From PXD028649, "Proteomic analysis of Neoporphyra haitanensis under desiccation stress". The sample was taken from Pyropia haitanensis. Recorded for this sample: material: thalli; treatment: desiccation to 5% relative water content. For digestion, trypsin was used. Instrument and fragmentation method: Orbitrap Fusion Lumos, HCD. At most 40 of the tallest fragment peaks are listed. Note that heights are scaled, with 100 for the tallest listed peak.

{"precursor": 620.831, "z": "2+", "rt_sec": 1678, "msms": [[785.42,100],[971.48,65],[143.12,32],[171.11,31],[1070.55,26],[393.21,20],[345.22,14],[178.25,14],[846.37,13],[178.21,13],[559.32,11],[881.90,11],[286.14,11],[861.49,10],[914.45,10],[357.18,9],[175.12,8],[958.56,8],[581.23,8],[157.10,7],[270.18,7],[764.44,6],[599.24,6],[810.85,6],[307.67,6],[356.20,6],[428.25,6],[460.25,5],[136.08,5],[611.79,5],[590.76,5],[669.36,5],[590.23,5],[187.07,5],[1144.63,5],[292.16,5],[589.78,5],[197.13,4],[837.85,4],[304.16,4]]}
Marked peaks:
785.42	y(7)
971.48	y(9)
143.12	a(2)
171.11	b(2)
1070.55	y(10)
393.21	y(7)(2+)
345.22	y(3)
559.32	y(5)
286.14	int(VGE)
914.45	y(8)
175.12	y(1)
157.10	int(VG)
270.18	b(3)
460.25	y(4)
187.07	int(GE)
Sequence: AVVGEPEVDLGR
Estimated probability: 99%
Monoisotopic mass: 1239.6459 Da; Matched intensity: 67%; Bonds covered: 8 of 11; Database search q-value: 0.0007; Protein: Uncharacterized protein (I4F81_004344, A0ACC3BV15); Stretches of unproven order: A1-V2, P6-E7, L10-G11